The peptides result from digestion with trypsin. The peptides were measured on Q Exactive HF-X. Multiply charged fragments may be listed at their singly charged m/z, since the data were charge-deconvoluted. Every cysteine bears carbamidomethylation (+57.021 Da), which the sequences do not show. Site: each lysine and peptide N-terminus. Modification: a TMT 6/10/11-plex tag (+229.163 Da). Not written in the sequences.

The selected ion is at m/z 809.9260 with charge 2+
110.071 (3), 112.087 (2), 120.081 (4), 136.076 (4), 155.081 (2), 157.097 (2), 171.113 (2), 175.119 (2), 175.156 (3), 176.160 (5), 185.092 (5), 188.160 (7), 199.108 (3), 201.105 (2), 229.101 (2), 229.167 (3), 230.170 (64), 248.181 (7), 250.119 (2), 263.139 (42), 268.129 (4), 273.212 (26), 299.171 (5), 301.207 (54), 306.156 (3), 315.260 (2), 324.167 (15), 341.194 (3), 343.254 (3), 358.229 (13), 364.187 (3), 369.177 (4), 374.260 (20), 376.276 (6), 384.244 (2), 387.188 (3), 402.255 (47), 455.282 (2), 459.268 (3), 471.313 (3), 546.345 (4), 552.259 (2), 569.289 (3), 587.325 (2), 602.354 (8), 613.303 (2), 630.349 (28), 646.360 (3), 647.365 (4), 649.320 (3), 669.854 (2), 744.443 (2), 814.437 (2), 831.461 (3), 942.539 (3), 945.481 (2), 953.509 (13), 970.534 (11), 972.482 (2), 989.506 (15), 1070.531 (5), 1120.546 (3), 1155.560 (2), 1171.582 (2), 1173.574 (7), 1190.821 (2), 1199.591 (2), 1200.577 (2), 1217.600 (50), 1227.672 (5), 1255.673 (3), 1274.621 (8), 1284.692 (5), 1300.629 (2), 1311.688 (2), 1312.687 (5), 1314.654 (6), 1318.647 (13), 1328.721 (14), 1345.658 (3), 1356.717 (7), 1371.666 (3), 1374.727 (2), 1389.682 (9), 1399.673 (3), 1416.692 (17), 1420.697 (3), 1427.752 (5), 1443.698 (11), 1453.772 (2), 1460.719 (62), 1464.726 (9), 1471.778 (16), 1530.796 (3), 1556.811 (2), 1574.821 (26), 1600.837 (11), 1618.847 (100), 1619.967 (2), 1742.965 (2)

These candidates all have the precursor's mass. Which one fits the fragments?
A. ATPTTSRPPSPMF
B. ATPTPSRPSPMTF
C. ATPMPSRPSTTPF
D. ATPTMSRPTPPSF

C, which is ATPMPSRPSTTPF. Compare the matched b and y ions: 6 for A, 6 for B, 15 for C and 6 for D.

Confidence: 99%
Fragment matches:
imm. R-NH3: 112.087
imm. F: 120.081
whole tag: 230.170
y(2)+: 263.139
a(1)+: 273.212
b(1)+: 301.207
internal PSR: 341.194
y(3)+: 364.187
a(2)+: 374.260
b(2)-H2O+: 384.244
internal PSTT: 387.188
b(2)+: 402.255
a(3)+: 471.313
internal PMPSR: 569.289
a(4)+: 602.354
b(4)+: 630.349
y(6)+: 649.320
b(11)-H2O++: 669.854
b(6)+: 814.437
a(7)+: 942.539
b(7)-NH3+: 953.509
b(7)+: 970.534
y(9)-NH3+: 972.482
y(9)+: 989.506
y(10)+: 1120.546
y(11)-H2O+: 1199.591
y(11)-NH3+: 1200.577
y(11)+: 1217.600
a(10)+: 1227.672
b(10)+: 1255.673
y(12)-H2O+: 1300.629
y(12)+: 1318.647
a(11)+: 1328.721
b(11)+: 1356.717
b(12)+: 1453.772
prec+: 1618.847